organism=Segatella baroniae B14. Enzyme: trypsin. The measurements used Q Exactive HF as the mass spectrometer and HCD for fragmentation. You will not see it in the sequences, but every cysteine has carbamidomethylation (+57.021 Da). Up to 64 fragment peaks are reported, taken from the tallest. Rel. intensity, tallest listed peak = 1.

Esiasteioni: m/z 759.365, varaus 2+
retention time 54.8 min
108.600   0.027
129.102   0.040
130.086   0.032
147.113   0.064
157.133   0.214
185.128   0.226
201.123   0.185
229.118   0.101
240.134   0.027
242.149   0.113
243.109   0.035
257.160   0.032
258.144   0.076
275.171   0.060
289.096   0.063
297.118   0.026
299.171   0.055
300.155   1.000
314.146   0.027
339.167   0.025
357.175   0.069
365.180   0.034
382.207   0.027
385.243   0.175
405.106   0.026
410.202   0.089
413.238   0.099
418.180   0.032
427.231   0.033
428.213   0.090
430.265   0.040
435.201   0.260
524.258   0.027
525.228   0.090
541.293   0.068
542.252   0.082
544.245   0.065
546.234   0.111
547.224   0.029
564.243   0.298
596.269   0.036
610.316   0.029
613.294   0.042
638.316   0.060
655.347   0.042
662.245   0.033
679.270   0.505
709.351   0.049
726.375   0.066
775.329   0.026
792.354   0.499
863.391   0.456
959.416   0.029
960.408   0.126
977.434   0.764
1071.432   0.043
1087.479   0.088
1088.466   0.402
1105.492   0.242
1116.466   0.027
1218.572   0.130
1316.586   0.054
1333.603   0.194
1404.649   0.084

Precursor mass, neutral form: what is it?
First m/z − 1.00728, then × 2: 1516.715 Da.

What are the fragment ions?
y1 +K 147.113
y2 +Q 275.171
y3 +C 435.201
y4 +E 564.243
y5 +D 679.270
y6 +L 792.354
y7 +A 863.391
y8 +N 977.434
y9 +Q 1105.492
y10 +L 1218.572
y11 +D 1333.603
y12 +A 1404.649
b2 +IA 185.128
b3 +D 300.155
b4 +L 413.238
b5 +Q 541.293
b7 +NA 726.375
y1-H2O 129.102
y1-NH3 130.086
y2-H2O 257.160
y2-NH3 258.144
y4-H2O 546.234
y5-NH3 662.245
y6-NH3 775.329
y8-H2O 959.416
y8-NH3 960.408
y9-H2O 1087.479
y9-NH3 1088.466
y9-H2O²⁺ 544.245
y11-NH3 1316.586
b6-NH3 638.316
b7-NH3 709.351
a2 157.133
a4 385.243
int DL-CO 201.123
int DL 229.118
int LQ 242.149
int QN 243.109
int CQ 289.096
int NAL 299.171
int QNA 314.146
int DLQ 357.175
int DEC 405.106
int LQNA 427.231
int ADLQ 428.213

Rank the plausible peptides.
IADLQNALDECQK
Match confidence: 99%

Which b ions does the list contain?
b2, b3, b4, b5 and b7.

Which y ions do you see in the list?
y1, y2, y3, y4, y5, y6, y7, y8, y9, y10, y11 and y12.